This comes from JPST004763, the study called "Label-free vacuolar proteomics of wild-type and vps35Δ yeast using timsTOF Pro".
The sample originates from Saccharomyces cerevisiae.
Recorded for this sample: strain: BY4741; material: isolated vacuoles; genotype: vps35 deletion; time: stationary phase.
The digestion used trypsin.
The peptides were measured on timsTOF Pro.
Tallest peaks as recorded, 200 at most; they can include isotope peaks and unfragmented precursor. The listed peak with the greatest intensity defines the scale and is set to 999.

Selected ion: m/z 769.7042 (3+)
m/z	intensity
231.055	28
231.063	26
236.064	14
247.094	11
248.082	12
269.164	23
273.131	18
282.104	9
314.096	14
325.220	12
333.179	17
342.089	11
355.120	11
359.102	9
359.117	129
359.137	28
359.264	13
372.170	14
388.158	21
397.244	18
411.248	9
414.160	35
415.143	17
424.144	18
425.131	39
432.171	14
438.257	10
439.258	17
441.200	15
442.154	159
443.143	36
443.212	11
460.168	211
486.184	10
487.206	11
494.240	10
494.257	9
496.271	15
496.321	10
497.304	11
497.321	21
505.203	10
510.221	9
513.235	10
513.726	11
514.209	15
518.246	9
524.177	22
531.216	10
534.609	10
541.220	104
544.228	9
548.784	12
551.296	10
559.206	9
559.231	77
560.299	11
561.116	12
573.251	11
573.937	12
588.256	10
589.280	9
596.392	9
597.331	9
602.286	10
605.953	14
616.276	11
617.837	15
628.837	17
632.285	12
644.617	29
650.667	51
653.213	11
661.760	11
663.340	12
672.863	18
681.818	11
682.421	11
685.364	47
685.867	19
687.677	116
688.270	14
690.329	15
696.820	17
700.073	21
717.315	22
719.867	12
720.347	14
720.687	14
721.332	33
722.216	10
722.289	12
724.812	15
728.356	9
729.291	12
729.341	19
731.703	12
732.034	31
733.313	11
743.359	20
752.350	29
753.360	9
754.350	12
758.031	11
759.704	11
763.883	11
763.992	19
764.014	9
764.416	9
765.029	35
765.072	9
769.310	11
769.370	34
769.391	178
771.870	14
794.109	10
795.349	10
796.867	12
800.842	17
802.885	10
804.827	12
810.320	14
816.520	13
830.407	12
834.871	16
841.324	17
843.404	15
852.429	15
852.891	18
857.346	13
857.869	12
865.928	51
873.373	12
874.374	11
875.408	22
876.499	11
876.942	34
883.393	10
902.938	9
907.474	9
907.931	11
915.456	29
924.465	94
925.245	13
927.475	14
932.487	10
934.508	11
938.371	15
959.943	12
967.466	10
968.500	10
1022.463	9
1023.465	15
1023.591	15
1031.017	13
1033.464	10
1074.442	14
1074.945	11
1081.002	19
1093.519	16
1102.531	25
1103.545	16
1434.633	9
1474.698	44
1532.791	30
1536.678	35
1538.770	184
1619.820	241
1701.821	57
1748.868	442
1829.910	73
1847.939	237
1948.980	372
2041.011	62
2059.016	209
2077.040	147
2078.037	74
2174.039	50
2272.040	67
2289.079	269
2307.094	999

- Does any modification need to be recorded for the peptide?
  None.

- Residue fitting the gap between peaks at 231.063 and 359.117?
  Subtraction gives 128.054, which matches the residue mass of glutamine (Q) (128.059).

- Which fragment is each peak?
  359.264 = y3 +LVK, 496.321 = y4 +H, 682.421 = y6 +SV, 876.499 = y8 +GH, 496.271 = y9²⁺ +D, 560.299 = y10²⁺ +Q, 685.364 = y12²⁺ +HI, 1532.791 = y13 +Y, 1619.820 = y14 +S, 1748.868 = y15 +E, 1847.939 = y16 +V, 924.465 = y16²⁺, 1948.980 = y17 +T, 2077.040 = y18 +Q, 231.063 = b2 +DD, 359.117 = b3 +Q, 460.168 = b4 +T, 559.231 = b5 +V, 688.270 = b6 +E, 938.371 = b8 +SY, 1081.002 = b19²⁺, 551.296 = y10-H2O²⁺, 865.928 = y15-H2O²⁺, 1829.910 = y16-H2O, 915.456 = y16-H2O²⁺, 2059.016 = y18-H2O, 2174.039 = y19-H2O, 342.089 = b3-NH3, 442.154 = b4-H2O, 443.143 = b4-NH3, 541.220 = b5-H2O, 804.827 = b14-NH3²⁺, 1022.463 = b18-H2O²⁺, 432.171 = a4, 764.014 = precursor-NH3³⁺, 2307.094 = precursor, 388.158 = int. SYH, 685.867 = y12²⁺+i, 2078.037 = y18+i

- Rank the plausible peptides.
  DDQTVESYHIQDGHSVHLVK, confident, 99%